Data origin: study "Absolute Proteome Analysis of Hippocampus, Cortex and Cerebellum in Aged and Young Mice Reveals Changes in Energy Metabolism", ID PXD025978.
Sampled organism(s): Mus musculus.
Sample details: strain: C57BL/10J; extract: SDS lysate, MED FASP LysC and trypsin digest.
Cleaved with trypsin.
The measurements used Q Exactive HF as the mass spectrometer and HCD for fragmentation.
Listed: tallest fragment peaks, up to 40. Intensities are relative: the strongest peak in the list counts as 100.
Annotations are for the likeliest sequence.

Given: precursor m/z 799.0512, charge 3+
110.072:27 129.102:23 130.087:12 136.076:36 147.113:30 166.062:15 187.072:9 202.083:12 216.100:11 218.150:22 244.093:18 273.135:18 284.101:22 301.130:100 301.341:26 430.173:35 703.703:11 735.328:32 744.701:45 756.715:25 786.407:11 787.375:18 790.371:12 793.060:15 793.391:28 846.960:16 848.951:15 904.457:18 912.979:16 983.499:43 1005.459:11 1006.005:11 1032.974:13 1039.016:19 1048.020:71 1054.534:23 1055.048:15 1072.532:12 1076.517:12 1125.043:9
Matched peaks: 147.113 [y1 +K], 218.150 [y2 +A], 846.960 [y16++], 904.457 [y17++ +D], 983.499 [y19++ +GT], 1048.020 [y20++ +E], 744.701 [y21+++ +H], 301.130 [b2 +YH], 430.173 [b3 +E], 1032.974 [b19++], 1125.043 [b21++ +LA], 129.102 [y1-H2O], 130.087 [y1-NH3], 1039.016 [y20-H2O++], 273.135 [a2], 793.060 [precursor-H2O+++], 793.391 [precursor-NH3+++], 187.072 [internal-EG], 244.093 [internal-GGE], 110.072 [imm(H)], 136.076 [imm(Y)]
First choice: YHEGTDSYELTGLARGGEQLAK, probability 0.90
Chemical formula: C103H159N29O37 | Cleavages seen: 8 of 21 | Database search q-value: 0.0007 | Protein: V-type proton ATPase subunit D (Atp6v1d, P57746) | Residues: 112-133 | Species: Mus musculus | Specificity: one end was not made by the enzyme